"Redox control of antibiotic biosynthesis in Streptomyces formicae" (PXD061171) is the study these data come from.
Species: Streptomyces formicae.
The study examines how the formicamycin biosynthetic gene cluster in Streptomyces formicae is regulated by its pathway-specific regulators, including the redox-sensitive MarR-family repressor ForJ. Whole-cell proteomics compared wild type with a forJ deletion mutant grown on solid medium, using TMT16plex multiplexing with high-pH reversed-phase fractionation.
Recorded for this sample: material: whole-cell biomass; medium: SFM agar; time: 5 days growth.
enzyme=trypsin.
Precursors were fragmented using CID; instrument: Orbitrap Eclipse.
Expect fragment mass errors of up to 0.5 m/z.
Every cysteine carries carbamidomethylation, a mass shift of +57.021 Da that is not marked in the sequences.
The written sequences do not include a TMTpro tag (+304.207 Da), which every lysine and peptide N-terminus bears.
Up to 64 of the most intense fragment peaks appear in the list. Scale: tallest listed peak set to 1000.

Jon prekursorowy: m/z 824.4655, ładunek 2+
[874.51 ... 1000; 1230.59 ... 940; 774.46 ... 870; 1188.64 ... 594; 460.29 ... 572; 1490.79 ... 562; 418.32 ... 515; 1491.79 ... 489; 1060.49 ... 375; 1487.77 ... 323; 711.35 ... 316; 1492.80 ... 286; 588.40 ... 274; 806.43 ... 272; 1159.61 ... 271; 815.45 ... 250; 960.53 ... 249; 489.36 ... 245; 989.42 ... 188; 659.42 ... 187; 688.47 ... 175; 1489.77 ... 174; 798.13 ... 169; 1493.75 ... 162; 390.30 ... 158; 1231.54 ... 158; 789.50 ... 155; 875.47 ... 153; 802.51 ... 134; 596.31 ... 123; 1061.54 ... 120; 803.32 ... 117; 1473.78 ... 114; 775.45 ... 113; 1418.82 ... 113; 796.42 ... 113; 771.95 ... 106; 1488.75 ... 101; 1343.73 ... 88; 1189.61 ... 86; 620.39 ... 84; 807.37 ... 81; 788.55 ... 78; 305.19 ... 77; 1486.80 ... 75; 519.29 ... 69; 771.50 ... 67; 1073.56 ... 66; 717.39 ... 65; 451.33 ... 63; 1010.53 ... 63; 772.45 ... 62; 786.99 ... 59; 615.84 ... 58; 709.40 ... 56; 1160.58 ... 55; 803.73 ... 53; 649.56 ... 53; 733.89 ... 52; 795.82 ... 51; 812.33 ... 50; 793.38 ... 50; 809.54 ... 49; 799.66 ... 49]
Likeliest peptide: IAVADGELDTLAR - 95%
Formula: C65[13C]7H123N17[15N]2O24
Calculated mass: 1646.9164 Da
Bonds covered: 9 of 12
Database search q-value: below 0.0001
Order not fixed by the main ion series: G6-E7, T10-A12
Identified fragments: {"460.29": "y4", "688.47": "y6", "874.51": "y8", "989.42": "y9", "1060.49": "y10", "1159.61": "y11", "1230.59": "y12", "615.84": "y12^2", "418.32": "b1", "489.36": "b2", "588.40": "b3", "659.42": "b4", "774.46": "b5", "960.53": "b7", "1073.56": "b8", "1188.64": "b9", "1473.78": "b12", "390.30": "a1", "815.45": "precursor-H2O^2", "775.45": "b5 13C", "875.47": "y8 13C", "1061.54": "y10 13C", "1160.58": "y11 13C", "1189.61": "b9 13C", "1231.54": "y12 13C"}